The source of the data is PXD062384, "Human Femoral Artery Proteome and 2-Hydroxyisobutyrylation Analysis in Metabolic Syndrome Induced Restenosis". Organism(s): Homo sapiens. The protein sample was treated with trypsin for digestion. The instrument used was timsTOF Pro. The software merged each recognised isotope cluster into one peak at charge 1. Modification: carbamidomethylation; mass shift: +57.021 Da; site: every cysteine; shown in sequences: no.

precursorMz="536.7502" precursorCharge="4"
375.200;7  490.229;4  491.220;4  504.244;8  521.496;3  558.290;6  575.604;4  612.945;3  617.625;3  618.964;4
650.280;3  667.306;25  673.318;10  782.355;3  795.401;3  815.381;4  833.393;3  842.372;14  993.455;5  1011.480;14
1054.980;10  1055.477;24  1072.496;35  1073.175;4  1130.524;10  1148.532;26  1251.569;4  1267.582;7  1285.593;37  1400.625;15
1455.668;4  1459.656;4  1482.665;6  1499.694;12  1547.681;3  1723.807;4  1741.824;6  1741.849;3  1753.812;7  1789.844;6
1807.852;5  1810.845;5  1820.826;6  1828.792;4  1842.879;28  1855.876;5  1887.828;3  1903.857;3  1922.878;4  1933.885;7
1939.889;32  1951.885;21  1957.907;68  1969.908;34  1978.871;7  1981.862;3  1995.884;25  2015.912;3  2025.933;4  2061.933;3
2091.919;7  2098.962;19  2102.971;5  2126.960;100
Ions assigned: y3 +NNK (375.200) | y4 +E (504.244) | y5 +Y (667.306) | y6 +K (795.401) | y8 +TD (1011.480) | y9 +H (1148.532) | y10 +H (1285.593) | y11 +D (1400.625) | y12 +V (1499.694) | y14 +NK (1741.824) | y15 +T (1842.879) | y16 +D (1957.907) | y16⁴⁺ (490.229) | y5-NH3 (650.280) | y9-H2O (1130.524) | y10-H2O (1267.582) | y12-NH3 (1482.665) | y14-H2O (1723.807) | y16-H2O (1939.889) | b7-NH3 (842.372) | precursor²⁺ (1072.496)
Best candidate: WDTNKVDHHTDKYENNK [near certain]
Precursor error: -0.1 ppm; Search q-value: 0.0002; Protein match: Coagulation factor XIII A chain (F13A1, P00488); Species: Homo sapiens